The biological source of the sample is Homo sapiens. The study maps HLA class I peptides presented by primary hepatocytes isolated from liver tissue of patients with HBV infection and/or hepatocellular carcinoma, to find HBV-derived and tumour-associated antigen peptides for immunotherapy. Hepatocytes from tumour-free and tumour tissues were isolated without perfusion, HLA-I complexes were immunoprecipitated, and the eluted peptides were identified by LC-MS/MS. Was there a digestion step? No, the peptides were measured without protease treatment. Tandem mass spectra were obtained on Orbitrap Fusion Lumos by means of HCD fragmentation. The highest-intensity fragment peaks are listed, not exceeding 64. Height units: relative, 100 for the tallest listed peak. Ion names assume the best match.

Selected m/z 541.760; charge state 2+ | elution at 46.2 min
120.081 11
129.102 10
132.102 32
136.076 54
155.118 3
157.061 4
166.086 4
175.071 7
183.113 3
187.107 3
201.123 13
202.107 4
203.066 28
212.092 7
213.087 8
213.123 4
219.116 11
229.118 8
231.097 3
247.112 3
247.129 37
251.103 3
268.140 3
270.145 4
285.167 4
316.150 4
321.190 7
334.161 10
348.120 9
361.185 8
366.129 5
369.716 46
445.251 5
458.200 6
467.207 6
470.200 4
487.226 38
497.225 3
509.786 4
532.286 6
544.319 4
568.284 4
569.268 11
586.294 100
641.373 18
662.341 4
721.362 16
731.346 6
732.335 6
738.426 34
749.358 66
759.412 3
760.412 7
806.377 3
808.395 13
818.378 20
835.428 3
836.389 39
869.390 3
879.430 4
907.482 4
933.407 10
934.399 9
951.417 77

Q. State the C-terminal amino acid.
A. Leucine or isoleucine, written L/I.

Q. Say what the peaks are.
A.
132.102 y1
247.129 y2
334.161 y3
497.225 y4
285.167 b2
487.226 b4
586.294 b5
749.358 b6
836.389 b7
951.417 b8
229.118 y2-H2O
316.150 y3-H2O
268.140 b2-NH3
470.200 b4-NH3
568.284 b5-H2O
569.268 b5-NH3
731.346 b6-H2O
732.335 b6-NH3
818.378 b7-H2O
933.407 b8-H2O
934.399 b8-NH3
467.207 b8-H2O 2+
721.362 a6
808.395 a7
175.071 internal SD-CO
203.066 internal SD
251.103 internal YS
348.120 internal YSD-H2O
366.129 internal YSD
136.076 immonium Y

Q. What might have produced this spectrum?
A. QRSDVYSDL
Certainty: secure, 99%

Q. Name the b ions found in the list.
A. b2, b4, b5, b6, b7 and b8.

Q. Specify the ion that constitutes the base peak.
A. The peak at m/z 586.294 belongs to b5, i.e. the first 5 residues (QRSDV), charge 1+.

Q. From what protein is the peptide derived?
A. TYRO protein tyrosine kinase-binding protein (TYROBP, O43914), residues 97 to 105.

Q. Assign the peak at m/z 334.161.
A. The annotation at m/z 334.161 is y3, which stands for the last 3 residues (SDL), charge 1+.